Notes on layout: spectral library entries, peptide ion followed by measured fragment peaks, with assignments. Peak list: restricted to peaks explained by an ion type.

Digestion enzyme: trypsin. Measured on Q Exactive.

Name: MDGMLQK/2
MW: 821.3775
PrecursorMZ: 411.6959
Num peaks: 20
84.045 11 imm Q-NH3
84.082 33 imm K-NH3
86.097 23 imm L/I
101.072 6 imm Q
101.108 2 imm K
104.054 100 imm M
129.103 26 y1-H2O
130.087 10 y1-NH3
147.114 16 y1
219.081 9 a2
247.076 8 b2
257.162 7 y2-H2O
258.146 11 y2-NH3
275.172 9 y2
302.155 3 int GML
304.098 17 b3
388.257 9 y3
417.181 4 int DGML
576.320 16 y5
691.348 22 y6
ID confidence: almost certain, 99%

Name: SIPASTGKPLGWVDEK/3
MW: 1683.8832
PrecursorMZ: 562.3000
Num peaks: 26
129.103 54 y1-H2O
130.087 10 y1-NH3
147.114 20 y1
173.130 100 a2
201.125 19 b2
256.130 11 int PAS
258.146 29 y2-H2O
276.157 41 y2
287.174 6 int TGK
298.180 6 b3
357.181 5 int PAST
391.184 11 y3
472.252 17 y8(2+)
490.256 7 y4
495.599 53 y14(3+)
542.299 12 int PASTGK
649.849 3 y12-H2O(2+)
658.849 46 y12(2+)
676.335 3 y5
694.369 36 y13(2+)
733.358 19 y6
734.388 6 y14-NH3(2+)
742.895 40 y14(2+)
943.492 53 y8
1229.671 3 y11
1316.682 5 y12
ID confidence: almost certain, 99%

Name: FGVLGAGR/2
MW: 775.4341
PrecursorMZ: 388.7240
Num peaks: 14
72.082 72 imm V
86.097 100 imm L/I
112.088 3 imm R-NH3
120.082 55 imm F
175.120 14 y1
177.102 6 a2
205.098 30 b2
303.181 4 y3
304.167 12 b3
343.174 3 y4-NH3
360.201 42 y4
473.285 43 y5
572.356 6 y6
629.376 18 y7
ID confidence: almost certain, 99%